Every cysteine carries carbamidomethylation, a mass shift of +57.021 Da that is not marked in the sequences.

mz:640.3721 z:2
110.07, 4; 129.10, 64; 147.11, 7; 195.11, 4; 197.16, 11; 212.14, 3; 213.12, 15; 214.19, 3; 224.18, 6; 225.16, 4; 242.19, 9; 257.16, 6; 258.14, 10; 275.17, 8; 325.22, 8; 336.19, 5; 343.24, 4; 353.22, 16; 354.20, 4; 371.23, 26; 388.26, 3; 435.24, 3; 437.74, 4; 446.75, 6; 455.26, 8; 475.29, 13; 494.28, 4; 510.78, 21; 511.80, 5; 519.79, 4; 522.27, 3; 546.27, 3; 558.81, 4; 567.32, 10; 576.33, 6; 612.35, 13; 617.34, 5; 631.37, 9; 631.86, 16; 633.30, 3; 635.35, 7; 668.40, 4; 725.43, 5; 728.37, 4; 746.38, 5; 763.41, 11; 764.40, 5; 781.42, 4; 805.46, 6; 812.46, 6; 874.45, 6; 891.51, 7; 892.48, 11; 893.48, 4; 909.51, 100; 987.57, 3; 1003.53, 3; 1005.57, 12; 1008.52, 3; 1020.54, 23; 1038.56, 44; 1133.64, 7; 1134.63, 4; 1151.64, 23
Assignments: y1 at 147.11; y2 at 275.17; y3 at 388.26; y4 at 475.29; y5 at 612.35; y6 at 725.43; y7 at 812.46; y8 at 909.51; y8²⁺ at 455.26; y9 at 1038.56; y9²⁺ at 519.79; y10 at 1151.64; y10²⁺ at 576.33; b2 at 242.19; b3 at 371.23; b6 at 668.40; b7 at 805.46; b8 at 892.48; b8²⁺ at 446.75; b9 at 1005.57; b10 at 1133.64; b10²⁺ at 567.32; y1-H2O at 129.10; y2-H2O at 257.16; y2-NH3 at 258.14; y8-H2O at 891.51; y9-H2O at 1020.54; y9-H2O²⁺ at 510.78; y10-NH3 at 1134.63; b2-H2O at 224.18; b2-NH3 at 225.16; b3-H2O at 353.22; b3-NH3 at 354.20; b8-H2O²⁺ at 437.74; b9-H2O at 987.57; b9-H2O²⁺ at 494.28; b10-NH3²⁺ at 558.81; a2 at 214.19; a3 at 343.24; precursor-H2O²⁺ at 631.37; precursor-NH3²⁺ at 631.86; internal PSLH at 435.24; internal PSLHS at 522.27; internal PSLHSL at 635.35; imm. H at 110.07
Suggested sequence: KIEPSLHSLQK - almost certain
PTMs: none
Molecular formula: C57H98N16O17
Calculated mass: 1278.7296 Da
Error: +0.0 ppm
Matched intensity: 84%
Bond coverage: 10 of 10
From protein: Protein-lysine methyltransferase METTL21C (METTL21C, Q5VZV1)
Protein positions: 47-57
Organism: Homo sapiens
Precursor neutral mass: 1278.730 Da

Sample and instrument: This one is from Homo sapiens. Fragmented by HCD.